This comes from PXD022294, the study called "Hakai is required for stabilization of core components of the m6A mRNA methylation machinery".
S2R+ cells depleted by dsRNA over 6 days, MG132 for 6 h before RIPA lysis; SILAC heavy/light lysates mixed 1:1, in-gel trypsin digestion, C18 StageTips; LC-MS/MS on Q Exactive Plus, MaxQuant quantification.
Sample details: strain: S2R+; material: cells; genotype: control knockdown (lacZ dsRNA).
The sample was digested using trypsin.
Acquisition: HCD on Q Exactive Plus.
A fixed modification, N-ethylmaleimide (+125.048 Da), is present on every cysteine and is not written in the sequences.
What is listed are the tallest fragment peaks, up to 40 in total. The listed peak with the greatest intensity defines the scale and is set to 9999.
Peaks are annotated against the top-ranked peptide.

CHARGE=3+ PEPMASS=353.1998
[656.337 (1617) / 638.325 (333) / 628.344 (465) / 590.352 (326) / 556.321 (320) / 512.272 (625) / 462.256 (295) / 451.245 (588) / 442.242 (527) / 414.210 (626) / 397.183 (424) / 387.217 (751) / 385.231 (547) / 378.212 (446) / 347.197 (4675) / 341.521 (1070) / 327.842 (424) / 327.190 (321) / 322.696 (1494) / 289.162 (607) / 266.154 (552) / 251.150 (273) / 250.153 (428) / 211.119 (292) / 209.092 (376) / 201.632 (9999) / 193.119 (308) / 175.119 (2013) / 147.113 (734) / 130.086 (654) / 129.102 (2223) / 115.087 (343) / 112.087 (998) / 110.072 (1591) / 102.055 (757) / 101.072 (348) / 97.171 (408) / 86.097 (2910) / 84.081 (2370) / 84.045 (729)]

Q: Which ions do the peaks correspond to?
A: y3(2+) (201.632) | precursor-18(3+) (347.197) | imm(L/I) (86.097) | y1 (175.119) | b5 (656.337) | y5(2+) (322.696) | imm(R-17) (112.087) | imm(E) (102.055) | y6(2+) (387.217) | imm(E-18) (84.045) | b3 (414.210) | y4(2+) (266.154) | y3-17 (385.231) | b7(2+) (442.242) | a5 (628.344) | y6-18(2+) (378.212) | b3-17 (397.183) | a1 (101.072) | b5-18 (638.325) | y3-17(2+) (193.119)

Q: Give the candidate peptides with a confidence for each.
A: QRELEARR, 0.99

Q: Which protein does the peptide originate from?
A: N-terminal kinase-like protein (yata, Q9VAH7), residues 851 to 858.

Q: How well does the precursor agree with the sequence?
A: Compared with the calculated m/z (353.2002), the error amounts to -1.2 ppm.

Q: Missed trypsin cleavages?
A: It contains 2, located after R2 and R7.

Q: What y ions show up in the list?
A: y1, y3, y4, y5 and y6.